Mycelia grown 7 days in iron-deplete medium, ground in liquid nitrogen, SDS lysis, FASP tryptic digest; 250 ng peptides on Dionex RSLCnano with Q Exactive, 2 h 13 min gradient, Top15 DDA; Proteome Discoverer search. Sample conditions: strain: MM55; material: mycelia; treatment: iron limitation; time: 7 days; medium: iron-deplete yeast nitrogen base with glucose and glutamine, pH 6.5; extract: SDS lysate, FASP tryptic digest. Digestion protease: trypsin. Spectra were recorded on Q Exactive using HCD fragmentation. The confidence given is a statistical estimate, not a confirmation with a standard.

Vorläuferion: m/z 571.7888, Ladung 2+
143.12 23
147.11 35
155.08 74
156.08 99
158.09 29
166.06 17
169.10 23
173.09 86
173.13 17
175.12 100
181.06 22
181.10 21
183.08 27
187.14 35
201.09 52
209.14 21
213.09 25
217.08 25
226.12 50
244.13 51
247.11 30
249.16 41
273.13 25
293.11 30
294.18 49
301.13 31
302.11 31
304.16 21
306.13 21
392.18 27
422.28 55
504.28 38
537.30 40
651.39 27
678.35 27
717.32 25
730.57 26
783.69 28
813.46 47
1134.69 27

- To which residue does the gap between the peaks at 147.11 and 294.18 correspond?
  Subtraction gives 147.07, which matches the residue mass of phenylalanine (F) (147.07).

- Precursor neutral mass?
  1141.563 Da, found by subtracting 1.00728 from the m/z and multiplying the difference by 2.

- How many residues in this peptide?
  Number of residues: 9.

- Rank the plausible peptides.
    EAEYLDKFK, 99%

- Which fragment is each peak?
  {"147.11": "y1", "173.09": "a2", "183.08": "b2-H2O", "201.09": "b2", "294.18": "y2", "392.18": "internal YLD", "422.28": "y3", "504.28": "internal LDKF", "537.30": "y4", "813.46": "y6"}

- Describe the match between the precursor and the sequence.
  theoretical_mz=571.7900; error=-2.2 ppm.

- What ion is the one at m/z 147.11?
  What appears at m/z 147.11 is y1, namely the last residue (K), charge 1+.